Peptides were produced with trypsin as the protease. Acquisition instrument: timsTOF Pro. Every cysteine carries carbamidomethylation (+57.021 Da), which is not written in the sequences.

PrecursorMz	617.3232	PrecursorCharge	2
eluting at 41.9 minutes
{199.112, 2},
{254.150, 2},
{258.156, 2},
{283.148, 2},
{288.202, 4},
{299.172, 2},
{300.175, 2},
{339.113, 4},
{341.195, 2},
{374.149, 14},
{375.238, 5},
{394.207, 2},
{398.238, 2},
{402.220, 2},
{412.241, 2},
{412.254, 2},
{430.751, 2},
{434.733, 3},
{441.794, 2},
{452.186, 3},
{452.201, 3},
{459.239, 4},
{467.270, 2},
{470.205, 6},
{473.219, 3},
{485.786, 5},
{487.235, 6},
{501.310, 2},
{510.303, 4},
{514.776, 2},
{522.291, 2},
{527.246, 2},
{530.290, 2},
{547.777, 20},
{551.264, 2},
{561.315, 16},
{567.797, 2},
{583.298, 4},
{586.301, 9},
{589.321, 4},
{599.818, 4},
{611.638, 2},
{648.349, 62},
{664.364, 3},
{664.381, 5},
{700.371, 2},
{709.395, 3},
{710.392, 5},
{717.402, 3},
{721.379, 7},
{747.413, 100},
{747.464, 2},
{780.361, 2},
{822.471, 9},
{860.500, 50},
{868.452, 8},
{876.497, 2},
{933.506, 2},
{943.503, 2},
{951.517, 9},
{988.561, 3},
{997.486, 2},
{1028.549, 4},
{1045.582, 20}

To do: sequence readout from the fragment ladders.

A neutral mass of 1232.632 Da follows from the precursor at m/z 617.3232 with charge 2+.

y series | from C-terminus | start H2O + H+ (19.018):
y2 288.202: +269.184 = perhaps L/I + R (order unknown)
y3 375.238: +87.036 = S
y4 561.315: +186.077 = W
y5 648.349: +87.034 = S
y6 747.413: +99.064 = V
y7 860.500: +113.087 = L/I
y8 988.561: +128.061 = Q
y9 1045.582: +57.021 = G
Remainder from the last y ion to MH+: 188.06 = perhaps G + M (order unknown)

Series: b; read from: N-terminus; start: a proton (1.007):
b(n) 374.149: +373.142 = residues not identified by this step
b(n) 487.235: +113.086 = L/I
b(n) 586.301: +99.066 = V

So far the sequence reads [gap 188.06]GQLVSWS[gap 269.184], with masses in place of the unread parts. L = Leu or Ile.

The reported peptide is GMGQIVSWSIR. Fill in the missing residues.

188.06 = GM (calculated 188.062)
269.184 = IR (calculated 269.185)
Whole peptide: calculated 1232.634 Da, measured 1232.632.

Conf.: 99%
Ions assigned:
288.202: y2
375.238: y3
561.315: y4
648.349: y5
747.413: y6
860.500: y7
430.751: y7 2+
988.561: y8
1045.582: y9
374.149: b4
487.235: b5
586.301: b6
1028.549: y9-NH3
514.776: y9-NH3 2+
470.205: b5-NH3
459.239: a5
299.172: internal GQI
398.238: internal GQIV